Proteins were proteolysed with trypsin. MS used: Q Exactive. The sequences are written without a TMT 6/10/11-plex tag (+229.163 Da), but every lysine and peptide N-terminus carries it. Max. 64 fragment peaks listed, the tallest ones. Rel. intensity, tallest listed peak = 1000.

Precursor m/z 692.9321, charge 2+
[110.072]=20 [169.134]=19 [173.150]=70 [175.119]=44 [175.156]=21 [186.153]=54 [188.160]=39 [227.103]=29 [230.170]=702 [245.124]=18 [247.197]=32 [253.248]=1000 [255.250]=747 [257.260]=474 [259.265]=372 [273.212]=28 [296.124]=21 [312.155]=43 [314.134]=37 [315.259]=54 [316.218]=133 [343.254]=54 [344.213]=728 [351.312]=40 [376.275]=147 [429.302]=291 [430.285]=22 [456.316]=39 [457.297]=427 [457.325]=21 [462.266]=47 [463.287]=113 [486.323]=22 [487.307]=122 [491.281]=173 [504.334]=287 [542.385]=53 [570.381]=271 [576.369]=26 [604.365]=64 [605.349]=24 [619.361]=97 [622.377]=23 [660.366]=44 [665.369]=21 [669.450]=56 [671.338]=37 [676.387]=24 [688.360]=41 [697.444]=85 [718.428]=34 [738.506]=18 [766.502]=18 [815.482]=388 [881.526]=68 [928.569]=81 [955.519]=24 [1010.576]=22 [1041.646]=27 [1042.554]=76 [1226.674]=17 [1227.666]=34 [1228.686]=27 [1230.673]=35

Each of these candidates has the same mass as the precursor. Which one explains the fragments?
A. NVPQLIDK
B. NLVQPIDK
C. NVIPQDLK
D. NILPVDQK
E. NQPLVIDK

NILPVDQK, labeled D.

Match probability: 99%
Matched peaks: 344.213 b1; 230.170 cleaved tag; 457.297 b2; 815.482 y5; 429.302 a2; 504.334 y2; 570.381 b3; 376.275 y1; 316.218 a1; 487.307 y2-NH3; 619.361 y3; 928.569 y6; 881.526 b6; 542.385 a3; 312.155 internal-PVD; 718.428 y4; 1041.646 y7; 486.323 y2-H2O; 766.502 b5; 738.506 a5
Probable second peptide in the scan: ISGPIPESISR (2+, m/z 692.90): 175.119 y1; 430.285 b2; 462.266 y4; 688.360 y6; 697.444 b5; 955.519 y9; 1010.576 b8; 1042.554 y10